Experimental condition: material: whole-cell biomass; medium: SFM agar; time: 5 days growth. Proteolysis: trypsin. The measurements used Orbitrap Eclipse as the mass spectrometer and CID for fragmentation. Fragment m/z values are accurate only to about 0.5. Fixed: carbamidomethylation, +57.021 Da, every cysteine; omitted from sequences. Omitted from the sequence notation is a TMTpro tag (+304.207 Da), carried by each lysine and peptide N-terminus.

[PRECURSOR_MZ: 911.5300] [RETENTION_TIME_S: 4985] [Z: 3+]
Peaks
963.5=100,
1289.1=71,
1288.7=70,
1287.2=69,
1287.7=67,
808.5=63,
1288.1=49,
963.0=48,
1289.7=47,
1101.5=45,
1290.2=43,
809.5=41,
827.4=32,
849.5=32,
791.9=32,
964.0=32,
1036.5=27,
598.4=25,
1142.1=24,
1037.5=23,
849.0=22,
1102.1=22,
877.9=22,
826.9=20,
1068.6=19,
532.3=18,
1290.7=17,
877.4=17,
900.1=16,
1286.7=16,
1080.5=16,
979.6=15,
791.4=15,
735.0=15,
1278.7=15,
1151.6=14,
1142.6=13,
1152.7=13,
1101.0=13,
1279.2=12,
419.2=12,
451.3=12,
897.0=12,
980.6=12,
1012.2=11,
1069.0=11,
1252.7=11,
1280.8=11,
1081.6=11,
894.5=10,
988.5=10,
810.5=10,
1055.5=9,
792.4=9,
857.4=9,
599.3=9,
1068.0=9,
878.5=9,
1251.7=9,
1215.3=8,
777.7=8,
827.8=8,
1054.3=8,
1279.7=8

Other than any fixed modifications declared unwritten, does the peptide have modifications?
Nope.

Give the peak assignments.
- 451.3: y1 +K
- 598.4: y2 +F
- 808.5: y4 +PI
- 979.6: y6 +GN
- 1080.5: y7 +T
- 1151.6: y8 +A
- 849.5: y10(2+) +KL
- 988.5: y12(2+) +YD
- 1101.5: y14(2+) +PE
- 419.2: b1 +N
- 532.3: b2 +L
- 1036.5: b6
- 735.0: b7(2+) +K
- 791.9: b8(2+) +L
- 827.4: b9(2+) +A
- 877.9: b10(2+) +T
- 963.5: b12(2+) +GN
- 1068.6: b14(2+) +PI
- 1142.1: b15(2+) +F
- 599.3: y2 M+1
- 809.5: y4 M+1
- 980.6: y6 M+1
- 1081.6: y7 M+1
- 1152.7: y8 M+1

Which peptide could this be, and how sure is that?
NLPEYDKLATGNPIFK
Probability correct: 99%

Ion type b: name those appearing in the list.
b1, b2, b6, b7, b8, b9, b10, b12, b14 and b15.

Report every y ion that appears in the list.
y1, y2, y4, y6, y7, y8, y10, y12 and y14.

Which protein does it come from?
NADH-quinone oxidoreductase subunit D (nuoD, A0A291QDT1), residues 219 to 234.

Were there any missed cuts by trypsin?
1 missed, following K7.